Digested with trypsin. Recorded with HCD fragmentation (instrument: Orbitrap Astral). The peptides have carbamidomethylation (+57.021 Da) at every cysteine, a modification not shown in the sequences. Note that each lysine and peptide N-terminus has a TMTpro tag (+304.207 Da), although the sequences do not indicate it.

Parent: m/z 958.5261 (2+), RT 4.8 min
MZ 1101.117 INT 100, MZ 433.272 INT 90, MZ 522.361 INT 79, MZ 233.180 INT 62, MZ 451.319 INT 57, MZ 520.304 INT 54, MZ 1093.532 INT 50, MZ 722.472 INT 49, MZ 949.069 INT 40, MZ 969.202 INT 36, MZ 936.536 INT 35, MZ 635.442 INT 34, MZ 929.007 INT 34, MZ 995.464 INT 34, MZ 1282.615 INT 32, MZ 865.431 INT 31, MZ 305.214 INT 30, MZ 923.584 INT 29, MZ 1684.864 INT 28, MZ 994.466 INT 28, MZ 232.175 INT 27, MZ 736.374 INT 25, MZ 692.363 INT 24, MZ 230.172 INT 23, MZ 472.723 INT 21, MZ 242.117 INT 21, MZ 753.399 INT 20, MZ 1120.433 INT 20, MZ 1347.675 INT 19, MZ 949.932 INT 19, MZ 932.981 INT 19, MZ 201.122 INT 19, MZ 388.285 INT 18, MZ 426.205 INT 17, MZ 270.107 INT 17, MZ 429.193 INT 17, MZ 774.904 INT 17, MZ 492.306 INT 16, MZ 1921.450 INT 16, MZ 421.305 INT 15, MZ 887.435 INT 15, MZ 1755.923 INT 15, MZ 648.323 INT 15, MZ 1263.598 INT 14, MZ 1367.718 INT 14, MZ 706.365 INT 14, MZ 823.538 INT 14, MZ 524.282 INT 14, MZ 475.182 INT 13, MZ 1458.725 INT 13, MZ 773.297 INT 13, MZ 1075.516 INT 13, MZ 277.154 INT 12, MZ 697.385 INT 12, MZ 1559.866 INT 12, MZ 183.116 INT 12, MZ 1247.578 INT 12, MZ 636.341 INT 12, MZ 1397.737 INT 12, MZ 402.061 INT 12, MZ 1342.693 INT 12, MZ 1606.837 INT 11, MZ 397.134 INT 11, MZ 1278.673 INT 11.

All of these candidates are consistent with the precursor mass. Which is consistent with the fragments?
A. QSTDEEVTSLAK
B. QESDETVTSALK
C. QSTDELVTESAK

Choice A (QSTDEEVTSLAK). The b and y ions that match come to 10 for A, 6 for B and 6 for C.

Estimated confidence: very strong, 99%
Ions assigned: intact tag at 305.214; b1 at 433.272; y1 at 451.319; a2 at 492.306; b2 at 520.304; y2 at 522.361; y3 at 635.442; y4 at 722.472; b4 at 736.374; b5 at 865.431; b6 at 994.466; b6 isotope at 995.464; b7-18 at 1075.516; b7 at 1093.532; b9-18 at 1263.598; y9-17 at 1278.673